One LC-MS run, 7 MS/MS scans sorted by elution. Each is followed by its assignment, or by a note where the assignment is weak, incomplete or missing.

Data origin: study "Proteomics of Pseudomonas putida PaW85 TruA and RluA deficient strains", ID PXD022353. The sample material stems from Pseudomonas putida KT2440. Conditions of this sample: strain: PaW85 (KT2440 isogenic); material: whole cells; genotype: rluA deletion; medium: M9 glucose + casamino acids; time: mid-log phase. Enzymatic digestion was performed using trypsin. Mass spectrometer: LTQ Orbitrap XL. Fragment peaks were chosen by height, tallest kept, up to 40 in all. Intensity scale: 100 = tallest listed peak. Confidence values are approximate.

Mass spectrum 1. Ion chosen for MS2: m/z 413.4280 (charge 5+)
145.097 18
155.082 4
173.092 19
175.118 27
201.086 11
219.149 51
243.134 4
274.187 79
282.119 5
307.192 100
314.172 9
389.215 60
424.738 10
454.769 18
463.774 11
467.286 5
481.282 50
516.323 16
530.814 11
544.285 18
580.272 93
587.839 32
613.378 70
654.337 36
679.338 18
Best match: RIKHPSEIVNVGDEVDVR isolated at M+1, 0.90
Modified residues: none
Share of listed intensity explained: 36%
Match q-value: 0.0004
Neutral mass: 2062.104 Da (M+1 peak)
Peak assignments: 274.19 [y2] | 389.22 [y3] | 481.28 [b8++] | 587.84 [b10++] | 175.12 [y1] | 530.81 [b9++] | 424.74 [b7++] | 314.17 [internal VDV]

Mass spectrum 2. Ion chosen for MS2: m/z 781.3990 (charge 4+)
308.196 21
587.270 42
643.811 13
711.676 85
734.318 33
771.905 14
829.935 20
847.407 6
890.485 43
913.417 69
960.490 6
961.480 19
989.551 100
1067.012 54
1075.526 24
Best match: VLHLQNQGVPPIPAMN[Deamidated]GAAHDLIAEQC[Carbamidomethyl]AR isolated at M+1, 0.90
Modified residues: deamidation on N16 and carbamidomethylation on C27
Share of listed intensity explained: 80%
Neutral mass: 3121.567 Da (M+1 peak)
Peak assignments: 989.55 [b9] | 711.68 [y20+++] | 913.42 [y17++] | 1067.01 [y20++] | 890.49 [b8] | 734.32 [y6] | 1075.53 [y9] | 308.20 [internal PPI] | 847.41 [y7] | 960.49 [y8]

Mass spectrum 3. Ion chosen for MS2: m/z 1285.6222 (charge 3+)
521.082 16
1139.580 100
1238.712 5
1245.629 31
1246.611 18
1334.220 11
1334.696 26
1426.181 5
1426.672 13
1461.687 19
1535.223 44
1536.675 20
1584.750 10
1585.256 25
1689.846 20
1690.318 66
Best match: SMAANPIVFAC[Carbamidomethyl]SNPDPEISPELAHATRNDVIMATGR isolated at M+2, 0.45 / SMAANPIVFAC[Carbamidomethyl]SNPDPEIAPELAHATRNDVIM[Oxidation]ATGR isolated at M+2, 0.10
Another sequence also explains some of the peaks.
Neutral mass: 3853.845 Da (M+2 peak)
Peak assignments under the best match: 1139.58 [y21++] | 1535.22 [y28++] | 1245.63 [y23++] | 1585.26 [y29++ iso1] | 1689.85 [y31++] | 1461.69 [y27++] | 1426.67 [y26++ iso1] | 1584.75 [y29++] | 1426.18 [y26++]

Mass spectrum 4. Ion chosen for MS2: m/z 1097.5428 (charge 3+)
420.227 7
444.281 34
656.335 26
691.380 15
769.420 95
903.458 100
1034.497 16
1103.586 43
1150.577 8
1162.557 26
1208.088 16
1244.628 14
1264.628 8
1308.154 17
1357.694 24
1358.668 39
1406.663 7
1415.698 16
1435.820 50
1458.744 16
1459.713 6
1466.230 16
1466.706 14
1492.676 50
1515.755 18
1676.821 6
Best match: LARGEEIPC[Carbamidomethyl]FALTGPLAGSDAGAMPDTGIIC[Carbamidomethyl]K isolated at M+2, 0.90
Modified residues: carbamidomethylation on C9 and carbamidomethylation on C31
Share of listed intensity explained: 57%
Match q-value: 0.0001
Neutral mass: 3289.607 Da (M+2 peak)
Peak assignments: 903.46 [y8] | 769.42 [b7] | 1492.68 [y15] | 1162.56 [y11] | 656.34 [b6] | 1357.69 [b12] | 1515.76 [b14] | 1034.50 [y9] | 1458.74 [b13] | 691.38 [y6] | 420.23 [y3]

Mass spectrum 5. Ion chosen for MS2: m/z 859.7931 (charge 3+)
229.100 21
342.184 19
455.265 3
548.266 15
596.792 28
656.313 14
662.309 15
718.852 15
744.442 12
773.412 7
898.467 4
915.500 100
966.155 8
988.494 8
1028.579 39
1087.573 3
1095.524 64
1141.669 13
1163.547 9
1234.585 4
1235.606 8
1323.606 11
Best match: NSGFHLPAEAAPMILIGNGTGLAGLR, 0.80 / NSGFHLPEAAAPMILIGNGTGLAGLR, 0.10
Another sequence also explains some of the peaks.
Neutral mass: 2576.357 Da
Peak assignments under the best match: 915.50 [y10] | 1095.52 [b11] | 1028.58 [y11] | 596.79 [b12++] | 229.10 [internal PM] | 342.18 [internal PMI] | 718.85 [b14++] | 548.27 [b11++] | 662.31 [b13++] | 656.31 [b6] | 1141.67 [y12] | 744.44 [y8] | 1323.61 [b13] | 898.47 [y10-NH3] | 455.27 [internal PMIL]

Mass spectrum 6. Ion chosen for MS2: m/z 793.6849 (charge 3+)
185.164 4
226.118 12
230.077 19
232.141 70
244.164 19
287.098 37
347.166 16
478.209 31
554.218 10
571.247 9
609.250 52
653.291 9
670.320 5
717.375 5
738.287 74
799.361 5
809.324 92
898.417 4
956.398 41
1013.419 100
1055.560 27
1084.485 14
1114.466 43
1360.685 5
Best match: DNGVNAVEVADYTGFAEM[Oxidation]MDGR isolated at M+2, 0.90
Modified residues: oxidation on M18
Share of listed intensity explained: 33%
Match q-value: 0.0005
Neutral mass: 2378.033 Da (M+2 peak)
Peak assignments: 232.14 [y2] | 287.10 [b3] | 478.21 [y4] | 230.08 [b2] | 347.17 [y3] | 1084.49 [b11] | 554.22 [b6-NH3] | 653.29 [b7-NH3] | 571.25 [b6] | 799.36 [b8] | 670.32 [b7] | 898.42 [b9]

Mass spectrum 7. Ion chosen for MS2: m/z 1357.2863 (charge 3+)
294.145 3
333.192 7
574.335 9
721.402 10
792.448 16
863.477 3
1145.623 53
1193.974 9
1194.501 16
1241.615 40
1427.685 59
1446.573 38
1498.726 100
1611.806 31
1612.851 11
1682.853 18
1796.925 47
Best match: GGHDLTGYEDGTENPTDEEAVQAAIAADGSSFAAFQLWK isolated at M+1, 0.90
Modified residues: none
Share of listed intensity explained: 71%
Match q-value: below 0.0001
Neutral mass: 4068.837 Da (M+1 peak)
Peak assignments: 1498.73 [y14] | 1427.69 [y13] | 1241.62 [y11] | 1446.57 [b14] | 1611.81 [y15] | 1682.85 [y16] | 792.45 [y6] | 721.40 [y5] | 574.34 [y4] | 333.19 [y2] | 863.48 [y7]